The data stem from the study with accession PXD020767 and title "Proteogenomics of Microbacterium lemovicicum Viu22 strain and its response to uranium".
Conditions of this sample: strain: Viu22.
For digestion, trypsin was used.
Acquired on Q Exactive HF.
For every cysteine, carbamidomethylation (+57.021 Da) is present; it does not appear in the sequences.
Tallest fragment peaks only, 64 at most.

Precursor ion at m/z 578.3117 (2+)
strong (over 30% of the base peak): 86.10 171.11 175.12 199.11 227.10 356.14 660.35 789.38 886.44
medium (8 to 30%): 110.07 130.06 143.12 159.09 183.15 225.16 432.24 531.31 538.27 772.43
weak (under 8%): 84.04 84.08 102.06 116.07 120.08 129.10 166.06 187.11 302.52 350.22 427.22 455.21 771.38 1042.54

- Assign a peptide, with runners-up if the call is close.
  IGVPEEVAWR
Certainty: 99%

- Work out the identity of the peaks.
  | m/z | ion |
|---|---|
| 86.10 | L/I immonium |
| 886.44 | y7 |
| 171.11 | b2 |
| 660.35 | y5 |
| 199.11 | internal-PE-CO |
| 789.38 | y6 |
| 227.10 | internal-PE |
| 175.12 | y1 |
| 356.14 | internal-PEE |
| 531.31 | y4 |
| 432.24 | y3 |
| 159.09 | W immonium |
| 143.12 | a2 |
| 1042.54 | y9 |
| 771.38 | y6-H2O |
| 84.04 | E-H2O immonium |
| 102.06 | E immonium |
| 455.21 | internal-VPEE |

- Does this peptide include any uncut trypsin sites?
  Count: 0.